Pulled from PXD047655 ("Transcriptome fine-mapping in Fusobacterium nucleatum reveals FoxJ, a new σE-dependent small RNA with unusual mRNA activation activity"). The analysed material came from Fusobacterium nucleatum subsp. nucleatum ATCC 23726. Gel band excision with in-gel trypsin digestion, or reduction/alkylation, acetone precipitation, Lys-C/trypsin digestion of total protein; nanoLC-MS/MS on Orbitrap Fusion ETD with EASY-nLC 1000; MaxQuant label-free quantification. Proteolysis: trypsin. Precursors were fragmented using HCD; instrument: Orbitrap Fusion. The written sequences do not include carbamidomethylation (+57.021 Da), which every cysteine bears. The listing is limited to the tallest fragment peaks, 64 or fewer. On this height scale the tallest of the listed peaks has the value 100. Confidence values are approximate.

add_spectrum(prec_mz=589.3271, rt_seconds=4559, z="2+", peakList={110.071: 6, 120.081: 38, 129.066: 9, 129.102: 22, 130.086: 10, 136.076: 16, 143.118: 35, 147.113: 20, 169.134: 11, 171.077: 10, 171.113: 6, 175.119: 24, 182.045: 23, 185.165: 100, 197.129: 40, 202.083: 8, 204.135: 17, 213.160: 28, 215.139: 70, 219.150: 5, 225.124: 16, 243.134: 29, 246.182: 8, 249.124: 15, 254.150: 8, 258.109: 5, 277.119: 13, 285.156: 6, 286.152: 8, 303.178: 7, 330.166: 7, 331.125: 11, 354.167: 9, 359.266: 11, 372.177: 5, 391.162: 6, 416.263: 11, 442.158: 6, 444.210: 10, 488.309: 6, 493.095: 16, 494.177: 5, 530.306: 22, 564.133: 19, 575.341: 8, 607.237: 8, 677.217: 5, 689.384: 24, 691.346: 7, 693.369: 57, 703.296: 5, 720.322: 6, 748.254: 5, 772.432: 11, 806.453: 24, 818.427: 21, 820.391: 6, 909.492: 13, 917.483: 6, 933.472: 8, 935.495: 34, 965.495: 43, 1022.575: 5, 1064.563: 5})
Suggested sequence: LVFENSELVK [50%] or LVFENSEIVK [50%]
Leucine and isoleucine cannot be told apart here.
Annotation (top candidate): 120.081 = imm(F), 129.102 = y1-H2O+, 130.086 = y1-NH3+, 147.113 = y1+, 185.165 = a2+, 213.160 = b2+, 246.182 = y2+, 330.166 = SEL internal, 331.125 = ENS internal, 359.266 = y3+, 391.162 = FEN internal, 444.210 = NSEL internal, 488.309 = y4+, 575.341 = y5+, 689.384 = y6+, 818.427 = y7+, 965.495 = y8+, 1064.563 = y9+
Apparently also in the isolation window: DM(ox)PVGVQIHNIELQR (3+, m/z 588.97): 175.119 = y1+, 303.178 = y2+, 416.263 = y3+, 772.432 = y6+, 909.492 = y7+, 1022.575 = y8+